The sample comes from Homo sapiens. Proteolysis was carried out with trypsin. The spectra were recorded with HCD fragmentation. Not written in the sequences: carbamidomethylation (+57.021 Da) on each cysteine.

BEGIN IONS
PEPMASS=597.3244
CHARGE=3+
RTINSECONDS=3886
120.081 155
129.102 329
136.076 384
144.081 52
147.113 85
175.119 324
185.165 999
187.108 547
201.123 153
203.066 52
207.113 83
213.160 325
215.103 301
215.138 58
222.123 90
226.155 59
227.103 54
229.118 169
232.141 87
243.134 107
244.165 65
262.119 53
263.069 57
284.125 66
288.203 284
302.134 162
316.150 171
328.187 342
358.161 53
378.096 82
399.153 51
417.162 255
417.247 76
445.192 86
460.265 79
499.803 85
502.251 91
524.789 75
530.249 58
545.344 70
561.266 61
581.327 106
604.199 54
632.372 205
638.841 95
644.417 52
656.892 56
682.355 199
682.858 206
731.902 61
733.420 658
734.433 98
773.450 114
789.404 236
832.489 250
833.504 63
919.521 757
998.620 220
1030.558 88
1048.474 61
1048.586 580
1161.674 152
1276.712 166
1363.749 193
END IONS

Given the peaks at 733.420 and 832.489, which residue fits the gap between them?
Gap of 99.069 observed, consistent with residue mass 99.068 for valine (V).

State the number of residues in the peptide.
16 residues long.

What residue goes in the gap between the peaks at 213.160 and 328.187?
The gap comes to 115.027. The residue that fits is aspartate (D), residue mass 115.027.

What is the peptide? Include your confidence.
VLDVSDLESVTSKEIR (0.99)

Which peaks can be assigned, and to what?
ion	m/z
y1	175.119
a2	185.165
int VS	187.108
int VT	201.123
int SD	203.066
b2	213.160
int DV	215.103
int LE-CO	215.138
int LD	229.118
int LE	243.134
int DVS-H2O	284.125
y2	288.203
int DVS	302.134
int SDL	316.150
b3	328.187
int DLE	358.161
int DVSD	417.162
y3	417.247
int SDLE	445.192
y8^2	460.265
y9^2	524.789
y4	545.344
y10^2	581.327
y5	632.372
y11^2	638.841
y12^2	682.355
y12^2 iso1	682.858
y6	733.420
y14^2	789.404
y7	832.489
y8	919.521
y9-H2O	1030.558

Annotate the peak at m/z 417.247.
The signal at m/z 417.247 corresponds to y3, namely the last 3 residues (EIR), charge 1+.